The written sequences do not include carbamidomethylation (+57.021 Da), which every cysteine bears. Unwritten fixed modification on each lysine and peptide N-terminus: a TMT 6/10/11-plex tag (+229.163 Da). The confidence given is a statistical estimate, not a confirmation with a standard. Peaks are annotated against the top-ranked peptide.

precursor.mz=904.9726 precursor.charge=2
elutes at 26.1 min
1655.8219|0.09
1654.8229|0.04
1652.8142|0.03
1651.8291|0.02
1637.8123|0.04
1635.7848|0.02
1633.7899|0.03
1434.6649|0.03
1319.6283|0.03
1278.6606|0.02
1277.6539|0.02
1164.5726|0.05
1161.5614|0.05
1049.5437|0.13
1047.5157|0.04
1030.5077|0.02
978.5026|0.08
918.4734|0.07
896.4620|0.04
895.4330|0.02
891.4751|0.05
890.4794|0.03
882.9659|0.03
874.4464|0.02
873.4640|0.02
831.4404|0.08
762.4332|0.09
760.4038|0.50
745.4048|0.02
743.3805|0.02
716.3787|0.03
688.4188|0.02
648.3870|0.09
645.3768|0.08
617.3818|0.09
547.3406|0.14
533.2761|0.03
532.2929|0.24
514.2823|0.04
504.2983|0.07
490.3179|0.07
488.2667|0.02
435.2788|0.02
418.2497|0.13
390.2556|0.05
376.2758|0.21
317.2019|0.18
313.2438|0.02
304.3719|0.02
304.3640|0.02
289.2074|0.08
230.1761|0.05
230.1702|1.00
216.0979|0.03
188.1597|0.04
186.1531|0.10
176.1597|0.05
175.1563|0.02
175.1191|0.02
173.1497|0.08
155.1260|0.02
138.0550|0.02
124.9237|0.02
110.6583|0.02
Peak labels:
y1	376.2758
y2	490.3179
y3	547.3406
y4	648.3870
y5	762.4332
y6	891.4751
y7	978.5026
y8	1049.5437
y9	1164.5726
y10	1277.6539
b1	317.2019
b2	418.2497
b3	532.2929
b4	645.3768
b5	760.4038
b6	831.4404
b7	918.4734
b8	1047.5157
b9	1161.5614
b11	1319.6283
y5-17	745.4048
y6-18	873.4640
y6-17	874.4464
b3-18	514.2823
b5-17	743.3805
a1	289.2074
a2	390.2556
a3	504.2983
a4	617.3818
a7	890.4794
precursor-17(2+)	896.4620
TN internal	216.0979
intact tag	230.1702
y10 M+1	1278.6606
Top candidate: STNLDASENTGNK, probability 99%
Modifications: only the fixed ones | Precursor mass error: -0.6 ppm | Intensity explained: 79% | Cleavages seen: 12 of 12 | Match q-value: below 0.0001 | Source protein: Protein ELYS (AHCTF1, Q8WYP5) | Location: 1908-1920 | Residues whose order the peaks leave open: none

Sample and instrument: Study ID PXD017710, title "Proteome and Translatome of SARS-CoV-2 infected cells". Sampled organism(s): Homo sapiens. Sample details: run type: fraction series; material: cells; fraction: 2. Cleavage enzyme: trypsin. Instrument: Q Exactive HF, HCD.